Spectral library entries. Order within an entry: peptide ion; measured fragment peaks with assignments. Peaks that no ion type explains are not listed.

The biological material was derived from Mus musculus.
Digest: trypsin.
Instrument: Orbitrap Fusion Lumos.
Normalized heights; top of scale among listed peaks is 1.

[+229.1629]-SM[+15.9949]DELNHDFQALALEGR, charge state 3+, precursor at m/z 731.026
1) (110.071, 1.000) [imm(H)]
2) (232.140, 0.847) [y(2)]
3) (1004.551, 0.821) [y(9)]
4) (230.170, 0.752) [whole tag]
5) (1119.578, 0.731) [y(10)]
6) (871.434, 0.712) [b(6)-64]
7) (644.308, 0.657) [b(4)-64]
8) (729.424, 0.582) [y(7)]
9) (1187.519, 0.536) [b(8)]
10) (1123.519, 0.535) [b(8)-64]
11) (857.483, 0.497) [y(8)]
12) (545.303, 0.474) [y(5)]
13) (515.266, 0.469) [b(3)-64]
14) (935.433, 0.469) [b(6)]
15) (253.092, 0.464) [internal HD]
16) (757.391, 0.411) [b(5)-64]
17) (708.305, 0.381) [b(4)]
18) (175.118, 0.351) [y(1)]
19) (658.388, 0.301) [y(6)]
20) (289.207, 0.248) [a(1)]
21) (474.267, 0.202) [y(4)]
22) (579.264, 0.197) [b(3)]
23) (1256.636, 0.182) [y(11)]
24) (585.750, 0.159) [b(8)-17(2+)]
25) (252.108, 0.143) [internal NH]
26) (367.136, 0.139) [internal NHD]
27) (185.128, 0.133) [internal AL]
28) (158.092, 0.130) [y(1)-17]
29) (767.345, 0.126) [b(11)(2+)]
30) (276.133, 0.122) [internal FQ]
31) (840.459, 0.109) [y(8)-17]
32) (215.114, 0.109) [y(2)-17]
33) (1270.591, 0.106) [b(9)-64]
34) (347.170, 0.104) [internal FQA]
35) (344.157, 0.101) [y(3)-17]
36) (120.081, 0.097) [imm(F)]
37) (1469.687, 0.095) [b(11)-64]
38) (821.391, 0.090) [b(5)]
39) (112.087, 0.079) [imm(R-17)]
40) (102.055, 0.077) [imm(E)]
41) (391.160, 0.076) [internal DFQ]
Confidence: very strong

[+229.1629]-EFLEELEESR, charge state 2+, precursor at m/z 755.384
1) (877.448, 1.000) [b(5)]
2) (262.150, 0.712) [y(2)]
3) (230.169, 0.658) [whole tag]
4) (748.406, 0.542) [b(4)]
5) (359.211, 0.501) [b(1)]
6) (1151.551, 0.451) [y(9)]
7) (331.217, 0.406) [a(1)]
8) (175.118, 0.402) [y(1)]
9) (619.363, 0.398) [b(3)]
10) (506.280, 0.385) [b(2)]
11) (1119.573, 0.355) [b(7)]
12) (762.360, 0.285) [y(6)]
13) (1004.488, 0.271) [y(8)]
14) (990.532, 0.263) [b(6)]
15) (633.317, 0.253) [y(5)]
16) (391.192, 0.220) [y(3)]
17) (158.092, 0.177) [y(1)-17]
18) (1248.612, 0.167) [b(8)]
19) (478.285, 0.155) [a(2)]
20) (259.092, 0.137) [internal EE]
21) (746.375, 0.136) [prec-18(2+)]
22) (102.055, 0.127) [imm(E)]
23) (720.411, 0.120) [a(4)]
24) (849.454, 0.120) [a(5)]
25) (372.175, 0.116) [internal LEE]
26) (891.402, 0.114) [y(7)]
27) (354.165, 0.102) [internal LEE-18]
28) (120.080, 0.094) [imm(F)]
29) (243.134, 0.091) [internal LE]
30) (245.123, 0.090) [y(2)-17]
Confidence: very strong

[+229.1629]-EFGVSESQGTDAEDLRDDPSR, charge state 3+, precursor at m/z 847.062
1) (359.202, 1.000) [y(3)]
2) (2180.970, 0.404) [b(18)]
3) (500.245, 0.270) [internal DLRD]
4) (662.369, 0.216) [b(4)]
5) (230.169, 0.200) [whole tag]
6) (175.118, 0.196) [y(1)]
7) (429.724, 0.188) [y(7)(2+)]
8) (563.301, 0.160) [b(3)]
9) (341.192, 0.120) [y(3)-18]
10) (749.400, 0.118) [b(5)]
11) (634.373, 0.097) [a(4)]
12) (331.216, 0.085) [a(1)]
13) (878.443, 0.078) [b(6)]
14) (474.228, 0.077) [y(4)]
15) (587.277, 0.072) [y(10)(2+)]
16) (506.280, 0.067) [b(2)]
17) (965.473, 0.066) [b(7)]
18) (1681.735, 0.065) [b(14)]
19) (2162.954, 0.055) [b(18)-18]
20) (1366.627, 0.054) [b(11)]
21) (2065.942, 0.049) [b(17)]
22) (385.218, 0.041) [internal DLR]
23) (245.124, 0.038) [y(2)-17]
24) (158.092, 0.038) [y(1)-17]
25) (478.284, 0.036) [a(2)]
26) (731.389, 0.033) [b(5)-18]
27) (2365.038, 0.032) [b(20)]
28) (1075.520, 0.027) [b(8)-18]
29) (939.404, 0.026) [y(17)(2+)]
30) (286.103, 0.026) [internal SES-18]
31) (1271.541, 0.026) [y(11)-17]
32) (1085.482, 0.025) [y(9)-17]
33) (112.087, 0.023) [imm(R-17)]
34) (858.441, 0.022) [y(7)]
35) (216.097, 0.022) [internal SQ]
36) (262.150, 0.019) [y(2)]
37) (304.113, 0.018) [internal SES]
38) (101.071, 0.016) [imm(Q)]
39) (102.055, 0.014) [imm(E)]
Confidence: very strong

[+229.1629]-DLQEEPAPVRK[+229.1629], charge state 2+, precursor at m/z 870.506
1) (1395.814, 1.000) [y(10)]
2) (896.587, 0.950) [y(6)]
3) (861.993, 0.818) [prec-17(2+)]
4) (345.197, 0.760) [b(1)]
5) (230.170, 0.615) [whole tag]
6) (844.424, 0.465) [b(5)]
7) (715.382, 0.428) [b(4)]
8) (586.339, 0.392) [b(3)]
9) (711.471, 0.339) [y(4)-17]
10) (458.281, 0.330) [b(2)]
11) (376.275, 0.319) [y(1)]
12) (879.561, 0.304) [y(6)-17]
13) (1025.630, 0.259) [y(7)]
14) (1154.672, 0.225) [y(8)]
15) (448.797, 0.219) [y(6)(2+)]
16) (687.387, 0.198) [a(4)]
17) (816.429, 0.185) [a(5)]
18) (1012.513, 0.184) [b(7)]
19) (430.286, 0.173) [a(2)]
20) (728.497, 0.162) [y(4)]
21) (1282.730, 0.155) [y(9)]
22) (861.501, 0.135) [prec-18(2+)]
23) (558.344, 0.119) [a(3)]
24) (513.318, 0.110) [y(7)(2+)]
25) (515.350, 0.095) [y(2)-17]
26) (682.872, 0.080) [b(10)(2+)]
27) (941.477, 0.076) [b(6)]
28) (1137.645, 0.065) [y(8)-17]
29) (1008.603, 0.062) [y(7)-17]
30) (1378.787, 0.059) [y(10)-17]
31) (782.508, 0.057) [y(5)-17]
32) (532.376, 0.052) [y(2)]
33) (1364.734, 0.049) [b(10)]
34) (1264.717, 0.046) [y(9)-18]
35) (521.319, 0.042) [internal PAPVR]
36) (1007.620, 0.042) [y(7)-18]
37) (984.518, 0.038) [a(7)]
38) (169.133, 0.034) [internal PV-28]
39) (641.870, 0.031) [y(9)(2+)]
40) (1136.662, 0.030) [y(8)-18]
41) (799.534, 0.029) [y(5)]
42) (197.128, 0.028) [internal PV]
43) (577.840, 0.027) [y(8)(2+)]
44) (614.419, 0.025) [y(3)-17]
45) (631.444, 0.022) [y(3)]
46) (242.150, 0.020) [internal LQ]
Confidence: very strong

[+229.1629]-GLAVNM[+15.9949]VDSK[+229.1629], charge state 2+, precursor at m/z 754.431
1) (463.307, 1.000) [y(2)]
2) (471.312, 0.789) [b(3)]
3) (230.170, 0.789) [whole tag]
4) (400.275, 0.550) [b(2)]
5) (981.555, 0.446) [b(8)-64]
6) (684.423, 0.402) [b(5)]
7) (570.380, 0.392) [b(4)]
8) (874.482, 0.326) [y(6)-64]
9) (287.191, 0.318) [b(1)]
10) (372.280, 0.283) [a(2)]
11) (578.334, 0.282) [y(3)]
12) (376.275, 0.227) [y(1)]
13) (656.428, 0.205) [a(5)]
14) (973.550, 0.196) [y(7)-64]
15) (1044.587, 0.192) [y(8)-64]
16) (542.385, 0.173) [a(4)]
17) (767.460, 0.167) [b(6)-64]
18) (760.440, 0.167) [y(5)-64]
19) (443.318, 0.148) [a(3)]
20) (677.402, 0.147) [y(4)]
21) (866.529, 0.121) [b(7)-64]
22) (831.458, 0.066) [b(6)]
23) (259.196, 0.059) [a(1)]
24) (1045.552, 0.056) [b(8)]
25) (1068.586, 0.053) [b(9)-64]
26) (1157.670, 0.049) [y(9)-64]
27) (938.481, 0.045) [y(6)]
28) (745.425, 0.043) [prec-18(2+)]
Confidence: very strong

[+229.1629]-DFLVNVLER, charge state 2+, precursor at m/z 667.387
1) (818.459, 1.000) [b(5)]
2) (175.118, 0.779) [y(1)]
3) (605.349, 0.773) [b(3)]
4) (989.575, 0.749) [y(8)]
5) (230.170, 0.529) [whole tag]
6) (704.417, 0.524) [b(4)]
7) (917.528, 0.512) [b(6)]
8) (345.197, 0.397) [b(1)]
9) (492.265, 0.390) [b(2)]
10) (729.424, 0.183) [y(6)]
11) (1030.611, 0.159) [b(7)]
12) (842.510, 0.157) [y(7)]
13) (400.219, 0.156) [y(3)-17]
14) (214.118, 0.142) [internal VN]
15) (577.354, 0.138) [a(3)]
16) (630.356, 0.122) [y(5)]
17) (417.245, 0.114) [y(3)]
18) (613.330, 0.114) [y(5)-17]
19) (516.313, 0.106) [y(4)]
20) (658.381, 0.099) [prec-18(2+)]
21) (243.134, 0.098) [internal LE]
22) (889.535, 0.092) [a(6)]
23) (287.134, 0.088) [y(2)-17]
24) (327.202, 0.087) [internal LVN]
25) (464.270, 0.082) [a(2)]
26) (261.160, 0.067) [internal FL]
27) (304.161, 0.063) [y(2)]
28) (676.422, 0.056) [a(4)]
29) (186.123, 0.050) [internal VN-28]
30) (800.454, 0.048) [b(5)-18]
31) (157.108, 0.041) [y(1)-18]
32) (120.081, 0.035) [imm(F)]
Confidence: very strong